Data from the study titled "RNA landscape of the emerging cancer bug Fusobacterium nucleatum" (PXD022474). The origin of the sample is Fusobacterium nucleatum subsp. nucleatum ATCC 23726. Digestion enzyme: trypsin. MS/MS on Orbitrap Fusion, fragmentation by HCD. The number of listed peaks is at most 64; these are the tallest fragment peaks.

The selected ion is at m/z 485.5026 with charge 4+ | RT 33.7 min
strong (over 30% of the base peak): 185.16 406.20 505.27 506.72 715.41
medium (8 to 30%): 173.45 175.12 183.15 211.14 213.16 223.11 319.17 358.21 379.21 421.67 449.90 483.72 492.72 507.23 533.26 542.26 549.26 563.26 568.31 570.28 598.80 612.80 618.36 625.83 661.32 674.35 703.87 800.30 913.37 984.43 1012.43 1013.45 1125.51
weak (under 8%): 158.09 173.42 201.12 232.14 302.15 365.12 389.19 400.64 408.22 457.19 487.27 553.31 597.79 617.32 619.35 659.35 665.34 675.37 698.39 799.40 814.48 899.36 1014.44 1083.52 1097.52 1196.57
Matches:
- LVESYPDVAIVPIVSSGR and a calcium ion in place of two protons (+37.947 Da), position not fixed by the fragments (high)
From protein: Oxidoreductase, 2-nitropropane dioxygenase family protein (HMPREF0397_0307, D5RAS2)
Neutral mass: 1937.981 Da
Peak annotations:
  715.41 y7
  406.20 y4
  505.27 y5
  185.16 a2
  183.15 int PI-CO
  1012.43 b9
  674.35 y13^2
  618.36 y6
  319.17 y3
  358.21 y7^2
  213.16 b2
  1125.51 b10
  625.83 y12^2
  984.43 a9
  211.14 int PI
  175.12 y1
  665.34 y13-H2O^2
  799.40 y15^2
  814.48 y8
  617.32 y12-NH3^2
  158.09 y1-NH3
  1097.52 a10
  302.15 y3-NH3
  698.39 y7-NH3
  232.14 y2
  487.27 y5-H2O